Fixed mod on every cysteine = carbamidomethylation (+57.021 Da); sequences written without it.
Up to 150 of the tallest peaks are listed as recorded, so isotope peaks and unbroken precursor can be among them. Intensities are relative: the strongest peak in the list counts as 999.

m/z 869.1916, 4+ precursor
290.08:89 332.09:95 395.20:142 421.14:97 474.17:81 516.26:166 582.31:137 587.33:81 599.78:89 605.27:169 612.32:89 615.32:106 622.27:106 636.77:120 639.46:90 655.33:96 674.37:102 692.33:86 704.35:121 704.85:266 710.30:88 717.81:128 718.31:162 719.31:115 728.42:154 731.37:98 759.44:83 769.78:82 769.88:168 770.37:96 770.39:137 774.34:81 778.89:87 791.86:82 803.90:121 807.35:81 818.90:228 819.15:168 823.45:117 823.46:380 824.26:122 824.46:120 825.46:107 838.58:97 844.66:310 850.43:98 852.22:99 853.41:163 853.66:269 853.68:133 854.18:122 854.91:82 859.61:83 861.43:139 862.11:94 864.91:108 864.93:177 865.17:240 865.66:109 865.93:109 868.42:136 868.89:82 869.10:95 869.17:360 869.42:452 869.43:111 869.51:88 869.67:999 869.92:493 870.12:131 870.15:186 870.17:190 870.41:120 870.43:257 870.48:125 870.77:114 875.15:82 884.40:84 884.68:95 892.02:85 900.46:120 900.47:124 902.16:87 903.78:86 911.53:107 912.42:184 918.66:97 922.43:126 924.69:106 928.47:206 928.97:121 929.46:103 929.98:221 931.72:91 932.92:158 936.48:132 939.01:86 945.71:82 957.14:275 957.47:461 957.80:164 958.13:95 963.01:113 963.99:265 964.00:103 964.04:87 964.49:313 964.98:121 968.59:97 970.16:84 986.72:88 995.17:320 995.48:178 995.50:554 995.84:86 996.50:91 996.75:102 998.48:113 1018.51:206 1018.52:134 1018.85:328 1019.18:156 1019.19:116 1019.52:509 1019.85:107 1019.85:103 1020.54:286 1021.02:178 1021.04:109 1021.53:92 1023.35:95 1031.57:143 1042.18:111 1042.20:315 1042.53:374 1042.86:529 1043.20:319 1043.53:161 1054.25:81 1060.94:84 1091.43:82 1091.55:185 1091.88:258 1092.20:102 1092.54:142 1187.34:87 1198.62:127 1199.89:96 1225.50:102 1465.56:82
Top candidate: TTM(+15.99)AALYTHHQYIAGFIMTGAFAHGAIFFIR (confidence 99%)
Chemical formula: C163H237N41O40S2
Calculated monoisotopic mass: 3472.7213 Da
Error: +4.6 ppm
Intensity explained: 17%
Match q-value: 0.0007
Protein match: Photosystem I P700 chlorophyll a apoprotein A2 (psaB, P19431)
Precursor neutral mass: 3472.737 Da
Fragment ions:
582.31,y4
823.46,y7
1031.57,y9
928.47,y17++
964.49,y18++
1021.02,y19++
957.47,y25+++
995.17,y26+++
1018.85,y27+++
1042.53,y28+++
1091.55,y29+++
421.14,b4
605.27,b6
838.58,b15++
912.42,b16++
968.59,b17++
332.09,b3-H2O
474.17,b5-H2O
587.33,b6-H2O
864.93,precursor-H2O++++

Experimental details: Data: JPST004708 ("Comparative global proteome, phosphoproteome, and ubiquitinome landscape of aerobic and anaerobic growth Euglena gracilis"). The sample derives from Euglena gracilis. Sample details: strain: NIES-48; material: cells; treatment: aerobic; medium: nitrogen-free modified Cramer-Myers medium pH 3.5; extract: K-epsilon-GG ubiquitin remnant peptide enrichment; method: timsTOF HT, 60 min gradient, DDA. Proteolytic enzyme: trypsin. Fragment masses are of low resolution, good to about 0.5 m/z.